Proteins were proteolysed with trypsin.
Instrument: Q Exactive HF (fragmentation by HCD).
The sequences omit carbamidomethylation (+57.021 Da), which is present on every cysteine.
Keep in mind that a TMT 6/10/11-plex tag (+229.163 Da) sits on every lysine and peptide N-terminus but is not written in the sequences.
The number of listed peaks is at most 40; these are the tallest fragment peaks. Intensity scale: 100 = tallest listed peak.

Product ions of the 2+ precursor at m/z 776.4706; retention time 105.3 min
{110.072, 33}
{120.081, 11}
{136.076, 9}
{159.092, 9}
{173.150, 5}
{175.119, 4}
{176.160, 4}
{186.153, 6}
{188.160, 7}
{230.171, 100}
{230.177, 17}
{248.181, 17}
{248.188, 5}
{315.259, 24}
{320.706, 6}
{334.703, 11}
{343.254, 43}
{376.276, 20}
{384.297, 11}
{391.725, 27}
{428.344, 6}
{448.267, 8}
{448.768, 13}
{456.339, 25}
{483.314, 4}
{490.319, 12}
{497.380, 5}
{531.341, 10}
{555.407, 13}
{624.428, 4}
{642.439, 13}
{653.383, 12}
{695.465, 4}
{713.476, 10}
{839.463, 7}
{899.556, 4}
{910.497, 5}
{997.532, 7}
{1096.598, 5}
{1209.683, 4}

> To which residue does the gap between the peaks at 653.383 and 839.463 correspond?
The distance between the peaks is 186.080, which fits the residue mass of tryptophan (W), 186.079.

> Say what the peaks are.
230.17 (whole tag), 343.25 (b1), 456.34 (b2), 315.26 (a1), 376.28 (y1), 555.41 (b3), 642.44 (b4), 490.32 (y2), 653.38 (y3), 713.48 (b5), 136.08 (imm Y), 159.09 (imm W), 839.46 (y4), 997.53 (y6), 428.34 (a2), 910.50 (y5), 1096.60 (y7), 695.47 (b5-H2O), 899.56 (b6), 1209.68 (y8), 624.43 (b4-H2O)

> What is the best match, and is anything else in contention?
1. LIVSAWYNK, firm, 99%

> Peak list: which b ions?
b1, b2, b3, b4, b5 and b6.

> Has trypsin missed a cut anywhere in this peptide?
No.

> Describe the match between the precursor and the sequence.
Compared with the calculated m/z (776.4686), the error amounts to +2.6 ppm.